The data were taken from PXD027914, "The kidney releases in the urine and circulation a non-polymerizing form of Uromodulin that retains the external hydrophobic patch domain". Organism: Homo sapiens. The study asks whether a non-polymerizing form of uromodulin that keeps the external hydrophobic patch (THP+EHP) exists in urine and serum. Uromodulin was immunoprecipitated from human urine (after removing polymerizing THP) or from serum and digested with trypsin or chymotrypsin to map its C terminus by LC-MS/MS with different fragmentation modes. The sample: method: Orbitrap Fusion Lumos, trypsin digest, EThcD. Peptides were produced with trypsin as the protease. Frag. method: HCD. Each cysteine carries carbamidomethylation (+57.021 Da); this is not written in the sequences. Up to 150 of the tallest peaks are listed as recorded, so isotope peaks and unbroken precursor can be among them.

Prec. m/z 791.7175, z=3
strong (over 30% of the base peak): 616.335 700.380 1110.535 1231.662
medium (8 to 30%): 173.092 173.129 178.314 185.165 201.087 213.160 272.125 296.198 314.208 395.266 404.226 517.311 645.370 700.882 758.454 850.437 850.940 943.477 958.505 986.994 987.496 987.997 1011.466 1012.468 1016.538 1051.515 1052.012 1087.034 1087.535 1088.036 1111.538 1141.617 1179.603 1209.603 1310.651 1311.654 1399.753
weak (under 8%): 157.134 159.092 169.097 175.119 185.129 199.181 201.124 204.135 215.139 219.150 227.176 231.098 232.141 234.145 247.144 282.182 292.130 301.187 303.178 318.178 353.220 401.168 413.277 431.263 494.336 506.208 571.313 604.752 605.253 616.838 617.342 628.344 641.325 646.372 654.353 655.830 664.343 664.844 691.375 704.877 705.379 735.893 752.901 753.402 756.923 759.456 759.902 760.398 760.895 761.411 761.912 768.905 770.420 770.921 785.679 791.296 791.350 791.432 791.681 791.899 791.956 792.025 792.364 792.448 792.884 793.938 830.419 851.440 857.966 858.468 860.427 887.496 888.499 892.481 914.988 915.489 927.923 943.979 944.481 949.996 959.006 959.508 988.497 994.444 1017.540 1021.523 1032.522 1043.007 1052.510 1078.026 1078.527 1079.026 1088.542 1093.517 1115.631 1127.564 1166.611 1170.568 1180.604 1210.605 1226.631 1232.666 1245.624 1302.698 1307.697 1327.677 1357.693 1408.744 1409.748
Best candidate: AEAESWYQTKYEELQITAGR
Estimated confidence: almost certain, 99%
Molecular formula: C105H157N27O36 | Calculated monoisotopic mass: 2372.1285 Da | Matched intensity: 35% | Cleavages seen: 18 of 19 | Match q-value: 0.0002 | Source protein: Keratin, type II cytoskeletal 6B (KRT6B, P04259) | Location: 350-369 | Species: Homo sapiens | Precursor neutral mass: 2372.131 Da
Peaks accounted for: [(175.119, "y1"), (232.141, "y2"), (303.178, "y3"), (404.226, "y4"), (517.311, "y5"), (645.370, "y6"), (758.454, "y7"), (887.496, "y8"), (1016.538, "y9"), (1179.603, "y10"), (1307.697, "y11"), (654.353, "y11++"), (1408.744, "y12"), (704.877, "y12++"), (768.905, "y13++"), (850.437, "y14++"), (943.477, "y15++"), (986.994, "y16++"), (1051.515, "y17++"), (1087.034, "y18++"), (201.087, "b2"), (272.125, "b3"), (401.168, "b4"), (628.344, "y6-NH3"), (759.902, "y13-H2O++"), (760.398, "y13-NH3++"), (1043.007, "y17-NH3++"), (1078.026, "y18-H2O++"), (173.092, "a2"), (159.092, "immonium W"), (646.372, "y6 iso1"), (705.379, "y12++ iso1"), (759.456, "y7 iso1"), (760.895, "y13-NH3++ iso1"), (850.940, "y14++ iso1"), (851.440, "y14++ iso2"), (888.499, "y8 iso1"), (943.979, "y15++ iso1"), (944.481, "y15++ iso2"), (987.496, "y16++ iso1"), (987.997, "y16++ iso2"), (988.497, "y16++ iso3"), (1017.540, "y9 iso1"), (1052.012, "y17++ iso1"), (1052.510, "y17++ iso2"), (1078.527, "y18-H2O++ iso1"), (1079.026, "y18-H2O++ iso2"), (1087.535, "y18++ iso1"), (1088.036, "y18++ iso2"), (1088.542, "y18++ iso3"), (1180.604, "y10 iso1"), (1409.748, "y12 iso1")]